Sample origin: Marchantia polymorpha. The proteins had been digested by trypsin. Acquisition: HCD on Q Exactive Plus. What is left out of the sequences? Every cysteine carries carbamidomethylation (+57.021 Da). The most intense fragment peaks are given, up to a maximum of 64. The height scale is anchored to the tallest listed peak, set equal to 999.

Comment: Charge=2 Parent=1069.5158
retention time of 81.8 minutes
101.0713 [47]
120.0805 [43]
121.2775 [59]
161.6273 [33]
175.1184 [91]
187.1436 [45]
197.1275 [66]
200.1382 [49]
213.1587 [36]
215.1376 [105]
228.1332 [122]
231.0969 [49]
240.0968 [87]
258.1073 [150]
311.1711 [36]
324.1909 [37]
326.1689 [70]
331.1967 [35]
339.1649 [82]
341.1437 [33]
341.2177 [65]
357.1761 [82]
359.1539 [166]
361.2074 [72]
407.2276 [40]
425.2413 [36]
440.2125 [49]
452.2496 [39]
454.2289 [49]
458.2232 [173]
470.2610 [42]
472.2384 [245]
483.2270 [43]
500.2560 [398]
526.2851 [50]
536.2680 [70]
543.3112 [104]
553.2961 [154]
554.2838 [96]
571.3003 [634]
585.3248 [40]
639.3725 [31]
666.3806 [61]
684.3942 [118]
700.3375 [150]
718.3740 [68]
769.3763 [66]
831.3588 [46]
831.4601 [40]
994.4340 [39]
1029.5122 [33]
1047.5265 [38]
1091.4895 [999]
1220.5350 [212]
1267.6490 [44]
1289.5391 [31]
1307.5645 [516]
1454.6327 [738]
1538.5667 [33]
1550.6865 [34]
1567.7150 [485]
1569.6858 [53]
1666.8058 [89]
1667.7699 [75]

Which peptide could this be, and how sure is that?
LTEQVIFSEPYMEAPNNR [firm, 99%]

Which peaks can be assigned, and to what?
{"imm(Q)": 101.07, "imm(F)": 120.08, "y1": 175.12, "a2": 187.14, "b2-H2O": 197.13, "int. QV-CO": 200.14, "int. VI": 213.16, "b2": 215.14, "int. QV": 228.13, "int. TE": 231.10, "int. EQ-H2O": 240.10, "int. EQ": 258.11, "b3-H2O": 326.17, "int. EQV-H2O": 339.16, "int. TEQ-H2O": 341.14, "int. QVI": 341.22, "int. EQV": 357.18, "int. TEQ": 359.15, "b4-H2O": 454.23, "int. TEQV": 458.22, "int. EQVI": 470.26, "b4": 472.24, "y4-NH3": 483.23, "y4": 500.26, "a5": 543.31, "b5-H2O": 553.30, "b5-NH3": 554.28, "b5": 571.30, "b6-H2O": 666.38, "b6": 684.39, "y6": 700.34, "b7": 831.46, "y8": 994.43, "b9-H2O": 1029.51, "b9": 1047.53, "y9": 1091.49, "y10": 1220.54, "y11-H2O": 1289.54, "y11": 1307.56, "y12": 1454.63, "b13-NH3": 1550.69, "b13": 1567.72, "y14": 1666.81}